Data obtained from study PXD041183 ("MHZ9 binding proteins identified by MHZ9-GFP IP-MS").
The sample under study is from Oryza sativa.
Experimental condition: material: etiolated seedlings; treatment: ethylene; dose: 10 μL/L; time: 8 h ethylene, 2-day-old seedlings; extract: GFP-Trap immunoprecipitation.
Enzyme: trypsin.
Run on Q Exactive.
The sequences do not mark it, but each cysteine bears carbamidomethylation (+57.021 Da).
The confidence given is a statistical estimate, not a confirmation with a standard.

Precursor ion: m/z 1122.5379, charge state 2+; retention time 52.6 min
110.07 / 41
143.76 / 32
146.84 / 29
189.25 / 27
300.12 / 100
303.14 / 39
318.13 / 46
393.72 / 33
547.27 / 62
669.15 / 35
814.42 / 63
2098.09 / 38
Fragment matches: y(2) = 303.14, y(4) = 547.27, y(7) = 814.42, b(3) = 318.13, b(3)-H2O = 300.12, immonium H = 110.07
Sequence: SETVIITDMNYYPVAPFHF, probability 60%